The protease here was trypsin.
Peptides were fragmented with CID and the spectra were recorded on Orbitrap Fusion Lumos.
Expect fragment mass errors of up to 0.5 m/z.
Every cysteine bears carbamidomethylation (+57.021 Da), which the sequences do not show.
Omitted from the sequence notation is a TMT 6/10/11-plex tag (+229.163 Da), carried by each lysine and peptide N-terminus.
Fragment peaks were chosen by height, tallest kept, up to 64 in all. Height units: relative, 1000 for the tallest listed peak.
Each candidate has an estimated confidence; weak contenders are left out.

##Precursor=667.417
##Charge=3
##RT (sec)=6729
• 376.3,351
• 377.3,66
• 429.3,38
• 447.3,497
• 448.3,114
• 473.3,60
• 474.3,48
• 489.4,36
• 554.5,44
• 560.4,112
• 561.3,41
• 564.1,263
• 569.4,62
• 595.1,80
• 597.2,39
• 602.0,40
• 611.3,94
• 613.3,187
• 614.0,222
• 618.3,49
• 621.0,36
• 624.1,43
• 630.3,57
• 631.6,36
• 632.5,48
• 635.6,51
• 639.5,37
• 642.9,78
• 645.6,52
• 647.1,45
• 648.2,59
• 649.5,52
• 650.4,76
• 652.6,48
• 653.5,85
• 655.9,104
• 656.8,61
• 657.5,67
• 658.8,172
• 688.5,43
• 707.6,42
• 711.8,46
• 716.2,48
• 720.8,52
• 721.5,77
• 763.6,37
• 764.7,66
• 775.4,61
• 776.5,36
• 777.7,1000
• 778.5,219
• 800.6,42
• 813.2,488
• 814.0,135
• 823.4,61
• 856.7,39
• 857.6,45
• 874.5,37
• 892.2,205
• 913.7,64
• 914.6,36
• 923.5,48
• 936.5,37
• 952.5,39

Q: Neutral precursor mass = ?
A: 1999.229 Da; that is (m/z − 1.00728) times 3.

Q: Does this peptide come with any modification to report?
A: None.

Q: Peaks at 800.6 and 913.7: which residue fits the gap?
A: The residue matching the gap of 113.1 is leucine or isoleucine (L/I), residue mass 113.1.

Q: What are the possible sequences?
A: ESQLLLNVVSQLAK (confidence 0.99)

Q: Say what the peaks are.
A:
* 376.3 = y1
* 377.3 = y1 13C
* 447.3 = y2
* 448.3 = y2 13C
* 560.4 = y3
* 561.3 = y3 13C
* 564.1 = b8++
* 613.3 = b9++
* 688.5 = y4
* 775.4 = y5
* 776.5 = y5 13C
* 777.7 = b12++
* 800.6 = b5
* 813.2 = b13++
* 874.5 = y6
* 913.7 = b6
* 914.6 = b6 13C

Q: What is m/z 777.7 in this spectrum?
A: m/z 777.7 is b12++: the first 12 residues (ESQLLLNVVSQL), charge 2+.

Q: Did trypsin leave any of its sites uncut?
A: Missed sites: 0.

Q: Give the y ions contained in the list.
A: y1, y2, y3, y4, y5 and y6.

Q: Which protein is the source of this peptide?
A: Mitochondrial ribonuclease P catalytic subunit (PRORP, O15091), residues 422 to 435.